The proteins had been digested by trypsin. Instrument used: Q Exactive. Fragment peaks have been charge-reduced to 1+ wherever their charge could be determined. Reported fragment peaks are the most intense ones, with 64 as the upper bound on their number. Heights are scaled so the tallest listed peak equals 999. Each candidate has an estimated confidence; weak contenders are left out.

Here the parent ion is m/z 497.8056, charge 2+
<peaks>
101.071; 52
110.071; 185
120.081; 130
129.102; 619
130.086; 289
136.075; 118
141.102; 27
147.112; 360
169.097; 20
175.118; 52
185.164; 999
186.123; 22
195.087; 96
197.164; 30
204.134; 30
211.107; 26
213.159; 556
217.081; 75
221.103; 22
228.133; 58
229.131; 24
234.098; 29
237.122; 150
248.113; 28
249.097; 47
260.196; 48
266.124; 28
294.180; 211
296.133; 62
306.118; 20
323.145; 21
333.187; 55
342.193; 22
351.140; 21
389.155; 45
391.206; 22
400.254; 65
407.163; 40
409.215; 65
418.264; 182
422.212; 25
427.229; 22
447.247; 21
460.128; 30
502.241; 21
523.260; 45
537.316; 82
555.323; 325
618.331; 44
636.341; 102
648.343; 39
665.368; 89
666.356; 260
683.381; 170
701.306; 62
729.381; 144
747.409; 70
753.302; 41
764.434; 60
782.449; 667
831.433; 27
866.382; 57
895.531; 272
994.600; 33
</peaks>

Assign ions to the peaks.
101.071 (immonium Q), 110.071 (immonium H), 129.102 (y1-H2O), 130.086 (y1-NH3), 147.112 (y1), 185.164 (a2), 195.087 (int(HG)), 213.159 (b2), 228.133 (int(VQ)), 260.196 (y2), 266.124 (int(QH)), 296.133 (int(HGT)), 323.145 (int(QHG)), 333.187 (y6-H2O^2), 342.193 (y6^2), 400.254 (y4-H2O), 409.215 (int(HGTL)), 418.264 (y4), 422.212 (int(VQHG)), 537.316 (y5-H2O), 555.323 (y5), 665.368 (y6-H2O), 666.356 (y6-NH3), 683.381 (y6), 764.434 (y7-H2O), 782.449 (y7), 895.531 (y8), 994.600 (p)

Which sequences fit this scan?
VLVQHGTLK (99%)

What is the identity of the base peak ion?
m/z 185.164 = a2; the first 2 residues (VL), charge 1+, minus CO.

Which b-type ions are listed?
b2.